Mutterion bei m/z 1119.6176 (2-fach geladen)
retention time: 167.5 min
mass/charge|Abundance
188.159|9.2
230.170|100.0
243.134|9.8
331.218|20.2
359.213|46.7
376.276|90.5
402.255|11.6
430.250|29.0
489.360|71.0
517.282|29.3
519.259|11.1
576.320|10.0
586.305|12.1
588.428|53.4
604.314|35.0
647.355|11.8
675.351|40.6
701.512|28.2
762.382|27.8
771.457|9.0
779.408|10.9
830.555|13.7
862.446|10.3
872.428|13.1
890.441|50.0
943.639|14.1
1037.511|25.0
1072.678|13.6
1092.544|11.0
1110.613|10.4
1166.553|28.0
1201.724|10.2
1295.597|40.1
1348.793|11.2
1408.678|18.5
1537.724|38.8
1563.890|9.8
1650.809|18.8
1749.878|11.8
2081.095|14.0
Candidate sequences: {"[TMT6plex]-EASSASQFEELEIVLK[TMT6plex]": "confident, 99%"}
Elemental formula: C94[13C]8H166N20[15N]2O33; Calculated monoisotopic mass: 2237.2197 Da; Mass error: +0.4 ppm; Intensity explained: 94%; Backbone bonds with an ion: 15 of 15; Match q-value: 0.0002; From protein: Kinectin (KTN1, Q86UP2); Protein positions: 921-936; Organism: Homo sapiens
Annotated peaks: 376.276: y1, 489.360: y2, 588.428: y3, 701.512: y4, 830.555: y5, 943.639: y6, 1072.678: y7, 1201.724: y8, 1348.793: y9, 1563.890: y11, 359.213: b1, 430.250: b2, 517.282: b3, 604.314: b4, 675.351: b5, 762.382: b6, 890.441: b7, 1037.511: b8, 1166.553: b9, 1295.597: b10, 1408.678: b11, 1537.724: b12, 1650.809: b13, 1749.878: b14, 586.305: b4-H2O, 872.428: b7-H2O, 331.218: a1, 402.255: a2, 576.320: a4, 647.355: a5, 862.446: a7, 1110.613: p-H2O^2, 243.134: int(EL), 230.170: tag ion

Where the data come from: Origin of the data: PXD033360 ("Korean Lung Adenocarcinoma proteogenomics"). In terms of species, the sample is from Homo sapiens. The proteins underwent trypsin digestion. Precursors were fragmented using HCD; instrument: Q Exactive.